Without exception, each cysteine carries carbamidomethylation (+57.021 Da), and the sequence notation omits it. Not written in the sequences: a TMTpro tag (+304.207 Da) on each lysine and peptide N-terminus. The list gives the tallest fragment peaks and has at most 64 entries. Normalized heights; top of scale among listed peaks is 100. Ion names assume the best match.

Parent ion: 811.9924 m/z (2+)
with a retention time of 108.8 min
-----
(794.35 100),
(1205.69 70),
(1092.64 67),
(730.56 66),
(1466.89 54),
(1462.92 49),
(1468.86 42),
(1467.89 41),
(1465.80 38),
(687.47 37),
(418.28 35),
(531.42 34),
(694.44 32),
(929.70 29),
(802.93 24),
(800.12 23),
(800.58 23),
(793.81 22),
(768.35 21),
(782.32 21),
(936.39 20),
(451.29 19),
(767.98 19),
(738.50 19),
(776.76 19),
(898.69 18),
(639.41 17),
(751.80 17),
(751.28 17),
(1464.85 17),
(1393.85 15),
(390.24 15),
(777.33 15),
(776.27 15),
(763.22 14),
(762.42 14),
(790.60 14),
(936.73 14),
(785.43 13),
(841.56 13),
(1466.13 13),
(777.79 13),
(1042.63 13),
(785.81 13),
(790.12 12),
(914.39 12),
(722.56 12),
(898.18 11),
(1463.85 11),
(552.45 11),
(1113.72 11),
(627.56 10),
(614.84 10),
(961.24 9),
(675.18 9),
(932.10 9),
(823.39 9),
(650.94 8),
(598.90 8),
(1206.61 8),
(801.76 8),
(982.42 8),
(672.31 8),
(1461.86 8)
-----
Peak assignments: {"390.24": "a1", "418.28": "b1", "531.42": "b2", "687.47": "b4", "694.44": "y6", "800.58": "b5", "801.76": "b5 isotope", "802.93": "precursor-H2O++", "823.39": "y7", "929.70": "b6", "936.39": "y8", "1042.63": "b7", "1092.64": "y10", "1113.72": "b8", "1205.69": "y11", "1206.61": "y11 isotope"}
Candidate: LLGVIELATFSR 99%
Modified residues: only the fixed ones | Chemical formula: C69[13C]7H128N16[15N]2O20 | Calculated monoisotopic mass: 1621.9728 Da | Precursor mass error: -1.6 ppm | Intensity explained: 31% | Bonds covered: 7 of 11 | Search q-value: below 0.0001 | From protein: Circadian input-output histidine kinase CikA (KY5_2675, A0A291Q895) | Protein positions: 886-897 | Precursor neutral mass: 1621.970 Da | Order not shown by the fragments: G3-V4, T9-R12

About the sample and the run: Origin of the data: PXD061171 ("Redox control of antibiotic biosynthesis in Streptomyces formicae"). Sample origin: Streptomyces formicae. Conditions of this sample: material: whole-cell biomass; medium: SFM agar; time: 5 days growth. The protein sample was treated with trypsin for digestion. Instrument: Orbitrap Eclipse; fragmentation: CID. Fragment tolerance: 0.5 m/z.